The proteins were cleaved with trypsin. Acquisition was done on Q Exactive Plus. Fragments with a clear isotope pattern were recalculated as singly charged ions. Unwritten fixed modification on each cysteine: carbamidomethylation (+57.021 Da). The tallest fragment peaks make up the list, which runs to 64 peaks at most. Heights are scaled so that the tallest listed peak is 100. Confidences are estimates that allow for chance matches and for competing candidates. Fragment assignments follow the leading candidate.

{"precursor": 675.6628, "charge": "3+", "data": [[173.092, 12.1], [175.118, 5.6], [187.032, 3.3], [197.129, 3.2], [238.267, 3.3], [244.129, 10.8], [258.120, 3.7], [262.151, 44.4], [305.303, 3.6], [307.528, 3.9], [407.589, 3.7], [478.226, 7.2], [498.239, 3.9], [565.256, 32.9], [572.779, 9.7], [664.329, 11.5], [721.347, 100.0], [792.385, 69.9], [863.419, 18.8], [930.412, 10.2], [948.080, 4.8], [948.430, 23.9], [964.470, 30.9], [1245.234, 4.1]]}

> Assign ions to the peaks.
y1 (175.12) | y2 (262.15) | y4 (478.23) | y5 (565.26) | y6 (664.33) | y7 (721.35) | y8 (792.39) | y9 (863.42) | y10 (964.47) | b2 (173.09) | b10 (948.43) | b10-H2O (930.41) | b12-H2O²⁺ (572.78) | int. DK (244.13)

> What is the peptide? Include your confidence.
ATDKPSSSSSITAAGVSTDSR (confidence 0.99)

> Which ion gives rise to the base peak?
What appears at m/z 721.347 is y7, namely the last 7 residues (GVSTDSR), charge 1+.

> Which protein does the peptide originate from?
Zinc-ribbon domain-containing protein (NVIE_018880, A0A060HRI8), residues 138 to 158.

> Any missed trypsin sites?
No.

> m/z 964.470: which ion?
Ion: y10. m/z: 964.470. Corresponds to the last 10 residues (TAAGVSTDSR), charge 1+.